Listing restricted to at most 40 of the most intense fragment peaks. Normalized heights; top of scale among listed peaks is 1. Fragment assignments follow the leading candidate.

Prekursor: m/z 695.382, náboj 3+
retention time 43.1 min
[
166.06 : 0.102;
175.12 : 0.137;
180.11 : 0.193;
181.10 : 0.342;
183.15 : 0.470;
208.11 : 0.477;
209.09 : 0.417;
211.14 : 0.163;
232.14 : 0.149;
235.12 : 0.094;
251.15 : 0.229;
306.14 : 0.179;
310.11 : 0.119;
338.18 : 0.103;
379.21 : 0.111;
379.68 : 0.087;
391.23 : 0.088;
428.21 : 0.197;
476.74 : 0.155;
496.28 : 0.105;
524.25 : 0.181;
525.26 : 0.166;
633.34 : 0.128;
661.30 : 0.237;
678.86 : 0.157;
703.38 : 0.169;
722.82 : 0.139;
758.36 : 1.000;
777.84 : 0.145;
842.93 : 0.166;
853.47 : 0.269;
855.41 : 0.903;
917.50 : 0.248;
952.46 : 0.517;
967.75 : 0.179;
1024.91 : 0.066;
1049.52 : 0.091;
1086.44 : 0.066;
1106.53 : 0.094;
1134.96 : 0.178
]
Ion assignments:
| m/z | ion |
|---|---|
| 175.12 | y1 +R |
| 678.86 | y13++ |
| 853.47 | y16++ +HVL |
| 917.50 | y17++ +Q |
| 251.15 | b2 +IH |
| 379.21 | b3 +Q |
Suggested sequence: IHQHVLPQGQGMLSGIGRR
Confidence in the match: tentative
Close rivals: none found
Measured neutral mass: 2083.124 Da

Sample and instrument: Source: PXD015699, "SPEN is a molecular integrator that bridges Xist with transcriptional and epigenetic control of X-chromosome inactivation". In terms of species, the sample is from Mus musculus. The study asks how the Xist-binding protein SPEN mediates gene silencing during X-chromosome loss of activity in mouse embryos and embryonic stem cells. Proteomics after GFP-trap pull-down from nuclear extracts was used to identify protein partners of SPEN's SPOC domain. Experimental condition: material: nuclear extract; extract: GFP-trap immunoprecipitate. Digestion enzyme: trypsin. Setup: Q Exactive HF-X, HCD.